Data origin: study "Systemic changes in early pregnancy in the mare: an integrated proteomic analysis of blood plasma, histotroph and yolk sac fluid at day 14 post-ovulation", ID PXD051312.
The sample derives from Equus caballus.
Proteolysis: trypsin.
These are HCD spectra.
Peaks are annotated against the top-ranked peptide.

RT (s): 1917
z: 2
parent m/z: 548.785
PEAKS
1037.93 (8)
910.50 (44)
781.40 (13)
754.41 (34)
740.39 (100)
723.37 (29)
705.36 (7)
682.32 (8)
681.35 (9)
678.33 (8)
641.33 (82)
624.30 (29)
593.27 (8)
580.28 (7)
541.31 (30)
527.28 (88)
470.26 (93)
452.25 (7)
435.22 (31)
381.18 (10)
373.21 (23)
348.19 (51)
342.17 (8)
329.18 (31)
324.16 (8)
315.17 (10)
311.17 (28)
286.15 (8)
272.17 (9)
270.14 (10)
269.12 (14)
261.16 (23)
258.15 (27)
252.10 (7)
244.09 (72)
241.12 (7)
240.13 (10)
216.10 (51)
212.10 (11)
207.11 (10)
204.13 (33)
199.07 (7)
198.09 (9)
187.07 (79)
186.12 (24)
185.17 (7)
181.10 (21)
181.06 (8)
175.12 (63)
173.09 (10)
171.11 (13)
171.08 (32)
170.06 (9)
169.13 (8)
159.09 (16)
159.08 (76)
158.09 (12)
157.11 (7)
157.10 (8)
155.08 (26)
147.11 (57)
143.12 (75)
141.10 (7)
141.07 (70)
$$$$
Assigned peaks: 740.39 y7; 470.26 y4; 527.28 y5; 641.33 y6; 187.07 b2; 159.08 a2; 143.12 int GI-CO; 244.09 b3; 147.11 y1; 216.10 a3; 910.50 y9; 624.30 y6-NH3; 723.37 y7-NH3; 258.15 y2-H2O; 155.08 int GP; 373.21 y3; 269.12 int NGP; 171.11 int GI; 381.18 int GPPE; 324.16 int PPE; 452.25 y4-H2O
Sequence: GEGIVNGPPEK, probability 0.99
Molecular formula: C47H77N13O17 | Explained intensity: 58% | Bond coverage: 8 of 10 | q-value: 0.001 | Residues whose order the peaks leave open: G1-E2, P9-E10